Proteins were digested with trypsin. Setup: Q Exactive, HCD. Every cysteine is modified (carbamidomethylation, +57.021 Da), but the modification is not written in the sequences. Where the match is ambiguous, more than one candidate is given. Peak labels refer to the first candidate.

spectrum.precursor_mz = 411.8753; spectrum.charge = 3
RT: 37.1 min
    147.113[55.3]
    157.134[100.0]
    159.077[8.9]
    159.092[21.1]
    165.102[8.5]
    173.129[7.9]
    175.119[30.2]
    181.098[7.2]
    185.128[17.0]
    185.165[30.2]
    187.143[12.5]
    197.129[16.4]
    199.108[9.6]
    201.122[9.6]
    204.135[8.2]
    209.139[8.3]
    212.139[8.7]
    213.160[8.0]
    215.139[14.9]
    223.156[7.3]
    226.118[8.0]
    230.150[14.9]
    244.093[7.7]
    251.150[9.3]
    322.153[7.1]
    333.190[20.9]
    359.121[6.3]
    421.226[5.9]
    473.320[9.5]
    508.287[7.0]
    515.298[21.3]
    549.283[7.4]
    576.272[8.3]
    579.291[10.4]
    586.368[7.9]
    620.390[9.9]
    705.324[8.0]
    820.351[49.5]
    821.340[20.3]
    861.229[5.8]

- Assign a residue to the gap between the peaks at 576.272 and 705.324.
  Gap of 129.052 observed, consistent with residue mass 129.043 for glutamate (E).

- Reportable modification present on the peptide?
  None.

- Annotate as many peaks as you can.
  y1	147.11
a2	157.13
imm(W)	159.09
b2	185.13
int IT-CO	187.14
int IT-H2O	197.13
int TK-H2O	212.14
int IT	215.14
int TK	230.15
int EN	244.09
y2	333.19
int DEN	359.12
y4	576.27
y5	705.32
y6	820.35

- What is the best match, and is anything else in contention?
  1. AITKDENEWK 99%

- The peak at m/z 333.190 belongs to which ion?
  The ion observed at m/z 333.190 is y2. It represents the last 2 residues (WK), charge 1+.

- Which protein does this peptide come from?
  Protein CDV3 homolog (Cdv3, Q5XIM5), residues 102 to 111.

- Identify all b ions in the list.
  b2.